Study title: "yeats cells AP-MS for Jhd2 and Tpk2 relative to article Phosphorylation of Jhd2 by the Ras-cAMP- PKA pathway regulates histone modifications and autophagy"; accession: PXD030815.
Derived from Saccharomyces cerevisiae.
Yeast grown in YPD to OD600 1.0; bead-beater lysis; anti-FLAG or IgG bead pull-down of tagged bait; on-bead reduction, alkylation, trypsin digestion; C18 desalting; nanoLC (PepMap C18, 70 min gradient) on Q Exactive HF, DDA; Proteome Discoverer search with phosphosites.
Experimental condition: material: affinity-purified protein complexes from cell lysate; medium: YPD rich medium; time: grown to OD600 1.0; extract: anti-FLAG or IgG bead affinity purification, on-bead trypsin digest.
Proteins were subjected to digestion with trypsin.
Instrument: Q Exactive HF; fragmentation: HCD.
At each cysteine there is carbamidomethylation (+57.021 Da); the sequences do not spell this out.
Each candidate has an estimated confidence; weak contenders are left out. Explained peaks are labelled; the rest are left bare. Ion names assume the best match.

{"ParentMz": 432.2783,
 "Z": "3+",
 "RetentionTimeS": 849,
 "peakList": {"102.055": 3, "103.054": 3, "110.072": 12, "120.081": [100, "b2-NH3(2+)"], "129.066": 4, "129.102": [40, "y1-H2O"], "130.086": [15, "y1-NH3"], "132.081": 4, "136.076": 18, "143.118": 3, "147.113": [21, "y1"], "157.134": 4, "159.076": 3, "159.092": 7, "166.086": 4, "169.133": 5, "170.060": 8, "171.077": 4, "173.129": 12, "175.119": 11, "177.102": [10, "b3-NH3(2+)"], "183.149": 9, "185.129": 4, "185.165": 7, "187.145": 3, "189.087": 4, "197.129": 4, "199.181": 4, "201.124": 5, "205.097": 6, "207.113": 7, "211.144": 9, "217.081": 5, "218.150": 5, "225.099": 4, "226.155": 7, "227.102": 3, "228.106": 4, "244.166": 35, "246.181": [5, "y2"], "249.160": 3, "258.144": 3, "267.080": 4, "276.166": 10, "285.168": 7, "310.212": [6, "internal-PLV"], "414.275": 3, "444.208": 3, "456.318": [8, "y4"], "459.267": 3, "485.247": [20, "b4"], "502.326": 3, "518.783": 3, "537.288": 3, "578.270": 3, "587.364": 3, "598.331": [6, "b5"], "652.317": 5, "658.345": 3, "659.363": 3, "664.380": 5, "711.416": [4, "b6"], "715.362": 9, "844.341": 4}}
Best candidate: RVNDIIKPLVK
Match confidence: 0.99
Modified residues: none
Error: -0.1 ppm
Backbone bonds with an ion: 6 of 10
From protein: RNA polymerase II-associated protein 1 (PAF1, P38351)
Location: 314-324
Organism: Saccharomyces cerevisiae
Precursor neutral mass: 1293.813 Da